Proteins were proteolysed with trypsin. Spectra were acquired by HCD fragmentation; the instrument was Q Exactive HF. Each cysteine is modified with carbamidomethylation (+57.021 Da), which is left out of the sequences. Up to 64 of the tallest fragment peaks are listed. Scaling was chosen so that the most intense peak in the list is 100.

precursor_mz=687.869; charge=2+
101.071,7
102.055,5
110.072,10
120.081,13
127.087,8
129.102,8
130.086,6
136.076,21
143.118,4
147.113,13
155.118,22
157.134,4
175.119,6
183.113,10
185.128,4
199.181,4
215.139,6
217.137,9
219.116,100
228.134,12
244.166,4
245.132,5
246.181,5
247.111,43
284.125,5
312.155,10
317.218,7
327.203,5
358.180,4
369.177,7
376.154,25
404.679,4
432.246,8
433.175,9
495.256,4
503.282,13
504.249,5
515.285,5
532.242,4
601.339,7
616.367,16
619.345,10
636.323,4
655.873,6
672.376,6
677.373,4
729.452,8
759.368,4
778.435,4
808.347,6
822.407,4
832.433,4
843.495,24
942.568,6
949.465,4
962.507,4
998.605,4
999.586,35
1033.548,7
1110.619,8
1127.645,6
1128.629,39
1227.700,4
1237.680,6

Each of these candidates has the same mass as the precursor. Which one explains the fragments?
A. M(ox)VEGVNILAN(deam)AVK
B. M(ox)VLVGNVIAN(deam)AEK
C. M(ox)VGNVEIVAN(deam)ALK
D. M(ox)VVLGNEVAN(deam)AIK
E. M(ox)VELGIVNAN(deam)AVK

A fits best.

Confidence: secure, 99%
Fragment assignments:
ion	m/z
Imm-E	102.06
y1-H2O	129.10
y1-NH3	130.09
y1	147.11
LA-CO internal	157.13
b2-CH4SO	183.11
LA internal	185.13
a2	219.12
NI internal	228.13
y2	246.18
b2	247.11
b3-CH4SO	312.16
y3	317.22
VNI internal	327.20
b4-CH4SO	369.18
b3	376.15
y4	432.25
b4	433.18
y5	503.28
a5	504.25
b5	532.24
y6	616.37
parent-CH4SO++	655.87
y7	729.45
b7	759.37
y8	843.50
y9	942.57
y10	999.59
y11-H2O	1110.62
y11	1128.63
y12	1227.70